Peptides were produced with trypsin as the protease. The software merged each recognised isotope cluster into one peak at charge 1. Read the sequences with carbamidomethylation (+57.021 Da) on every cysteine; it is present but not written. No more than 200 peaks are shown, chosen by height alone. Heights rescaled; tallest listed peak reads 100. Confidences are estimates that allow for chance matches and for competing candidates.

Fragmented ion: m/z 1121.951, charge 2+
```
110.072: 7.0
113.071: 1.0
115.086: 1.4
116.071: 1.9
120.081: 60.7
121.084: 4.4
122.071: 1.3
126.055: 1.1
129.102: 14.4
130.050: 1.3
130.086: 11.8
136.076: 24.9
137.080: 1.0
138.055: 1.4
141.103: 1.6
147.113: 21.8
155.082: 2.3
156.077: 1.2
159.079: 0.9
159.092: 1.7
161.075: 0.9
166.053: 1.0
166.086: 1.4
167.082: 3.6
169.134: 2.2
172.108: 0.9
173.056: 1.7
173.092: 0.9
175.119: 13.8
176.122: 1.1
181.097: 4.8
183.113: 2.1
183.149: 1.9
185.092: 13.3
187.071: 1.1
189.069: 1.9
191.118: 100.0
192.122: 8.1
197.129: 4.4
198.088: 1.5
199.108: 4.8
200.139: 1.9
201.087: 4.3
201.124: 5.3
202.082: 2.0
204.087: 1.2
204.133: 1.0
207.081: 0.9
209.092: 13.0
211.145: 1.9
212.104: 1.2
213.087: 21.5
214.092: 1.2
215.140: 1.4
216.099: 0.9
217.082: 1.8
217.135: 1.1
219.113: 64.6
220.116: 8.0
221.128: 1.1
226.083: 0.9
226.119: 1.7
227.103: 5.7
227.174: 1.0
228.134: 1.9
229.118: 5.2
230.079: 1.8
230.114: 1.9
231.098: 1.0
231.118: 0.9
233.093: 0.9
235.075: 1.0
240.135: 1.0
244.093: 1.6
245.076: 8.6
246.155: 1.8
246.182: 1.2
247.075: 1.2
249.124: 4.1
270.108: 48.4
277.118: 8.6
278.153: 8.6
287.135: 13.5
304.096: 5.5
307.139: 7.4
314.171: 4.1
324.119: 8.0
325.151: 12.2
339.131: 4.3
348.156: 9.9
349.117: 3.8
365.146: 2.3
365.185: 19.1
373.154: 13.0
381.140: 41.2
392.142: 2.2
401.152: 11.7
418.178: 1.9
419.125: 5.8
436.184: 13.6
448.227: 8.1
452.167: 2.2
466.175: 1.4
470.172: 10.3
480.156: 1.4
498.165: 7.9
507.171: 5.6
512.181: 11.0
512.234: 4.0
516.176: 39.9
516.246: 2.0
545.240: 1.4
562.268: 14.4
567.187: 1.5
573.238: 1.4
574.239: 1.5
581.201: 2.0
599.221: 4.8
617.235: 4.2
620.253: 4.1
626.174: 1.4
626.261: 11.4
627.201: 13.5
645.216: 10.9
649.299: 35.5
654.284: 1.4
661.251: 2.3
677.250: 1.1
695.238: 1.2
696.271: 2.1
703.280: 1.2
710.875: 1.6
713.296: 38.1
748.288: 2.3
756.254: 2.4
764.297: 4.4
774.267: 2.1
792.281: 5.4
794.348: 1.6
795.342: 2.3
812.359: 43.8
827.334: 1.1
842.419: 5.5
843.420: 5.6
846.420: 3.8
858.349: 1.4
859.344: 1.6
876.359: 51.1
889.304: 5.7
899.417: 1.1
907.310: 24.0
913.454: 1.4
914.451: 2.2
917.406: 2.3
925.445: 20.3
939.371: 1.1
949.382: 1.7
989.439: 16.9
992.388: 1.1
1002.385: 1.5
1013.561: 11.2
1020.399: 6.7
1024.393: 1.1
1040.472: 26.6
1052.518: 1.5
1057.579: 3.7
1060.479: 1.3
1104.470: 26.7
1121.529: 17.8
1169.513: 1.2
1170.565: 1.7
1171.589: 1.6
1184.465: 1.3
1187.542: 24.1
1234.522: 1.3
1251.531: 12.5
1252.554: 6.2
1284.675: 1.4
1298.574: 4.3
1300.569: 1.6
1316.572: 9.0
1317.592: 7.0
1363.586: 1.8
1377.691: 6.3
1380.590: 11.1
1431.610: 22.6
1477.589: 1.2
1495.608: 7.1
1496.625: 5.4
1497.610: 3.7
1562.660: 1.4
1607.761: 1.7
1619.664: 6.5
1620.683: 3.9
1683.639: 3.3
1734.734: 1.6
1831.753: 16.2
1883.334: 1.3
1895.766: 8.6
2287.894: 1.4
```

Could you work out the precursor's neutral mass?
Take the m/z, subtract 1.00728, multiply what remains by 2, and you get 2241.887 Da.

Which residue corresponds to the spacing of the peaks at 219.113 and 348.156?
The residue matching the gap of 129.043 is glutamate (E), residue mass 129.043.

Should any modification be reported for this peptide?
Yes: oxidation on M16.

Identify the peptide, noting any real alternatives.
AFEPDGMDEFDIYSNM[Oxidation]SMK
Chance of being right: 0.99

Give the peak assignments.
120.081 (imm(F)), 121.084 (imm(F) M+1), 129.102 (y1-18), 130.086 (y1-17), 136.076 (imm(Y)), 137.080 (imm(Y) M+1), 147.113 (y1), 191.118 (a2), 192.122 (a2 M+1), 219.113 (b2), 220.116 (b2 M+1), 270.108 (int. PDG), 278.153 (y2), 304.096 (int. DGM), 348.156 (b3), 349.117 (int. SNM[Oxidation]), 365.146 (int. YSN), 365.185 (y3), 401.152 (int. PDGM), 419.125 (int. DGMD), 480.156 (int. NM[Oxidation]SM), 507.171 (int. DEFD), 512.181 (int. YSNM[Oxidation]), 516.176 (int. PDGMD), 562.268 (y5-64), 626.261 (y5), 645.216 (int. PDGMDE), 649.299 (y6-64), 696.271 (y6-17), 713.296 (y6), 812.359 (y7-64), 858.349 (y7-18), 876.359 (y7), 925.445 (y8-64), 939.371 (y16-18^2+), 989.439 (y8), 1040.472 (y9-64), 1104.470 (y9), 1187.542 (y10-64), 1234.522 (y10-17), 1251.531 (y10), 1380.590 (y11), 1431.610 (y12-64), 1477.589 (y12-18), 1495.608 (y12), 1562.660 (y13-64), 1619.664 (y14-64), 1831.753 (y16-64)

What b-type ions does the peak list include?
b2 and b3.

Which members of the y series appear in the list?
y1, y2, y3, y5, y6, y7, y8, y9, y10, y11 and y12.

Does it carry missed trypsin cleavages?
Missed sites: 0.